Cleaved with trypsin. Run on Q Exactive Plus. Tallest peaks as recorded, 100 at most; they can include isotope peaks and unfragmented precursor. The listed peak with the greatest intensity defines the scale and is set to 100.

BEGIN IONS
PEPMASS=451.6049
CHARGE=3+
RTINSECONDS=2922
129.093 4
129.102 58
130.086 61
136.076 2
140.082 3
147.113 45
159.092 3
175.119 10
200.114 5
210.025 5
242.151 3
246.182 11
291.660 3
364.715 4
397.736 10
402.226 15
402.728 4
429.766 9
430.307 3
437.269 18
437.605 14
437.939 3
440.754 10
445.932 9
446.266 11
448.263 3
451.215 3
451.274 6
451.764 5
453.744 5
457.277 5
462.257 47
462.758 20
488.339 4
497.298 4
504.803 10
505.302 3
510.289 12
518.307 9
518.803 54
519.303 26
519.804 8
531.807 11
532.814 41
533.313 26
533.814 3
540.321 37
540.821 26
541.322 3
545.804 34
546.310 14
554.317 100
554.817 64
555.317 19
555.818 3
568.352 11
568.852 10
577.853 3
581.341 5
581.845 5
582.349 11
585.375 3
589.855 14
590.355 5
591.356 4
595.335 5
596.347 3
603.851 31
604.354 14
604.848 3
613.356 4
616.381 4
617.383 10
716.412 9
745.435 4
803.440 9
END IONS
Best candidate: (+43.01)-RPERVIEIAVK [medium]
Observed mass: 1351.793 Da
Peak identities: y1 147.113; y2 246.182; y4 430.307; b1 200.114; b4++ 291.660; b6++ 397.736; b7++ 462.257; b8++ 518.803; b9++ 554.317; b10++ 603.851; y1-H2O 129.102; y1-NH3 130.086; y10-H2O++ 568.352; b2-H2O++ 140.082; b7-NH3++ 453.744; b8-NH3++ 510.289; b9-NH3++ 545.804; b10-NH3++ 595.335; parent-NH3+++ 445.932; parent-NH3+++ 13C 446.266; b7++ 13C 462.758; b8++ 13C 519.303; b8++ 13C2 519.804; b9-NH3++ 13C 546.310; b9++ 13C 554.817; b9++ 13C2 555.317; b9++ 13C3 555.818; y10-H2O++ 13C 568.852; b10++ 13C 604.354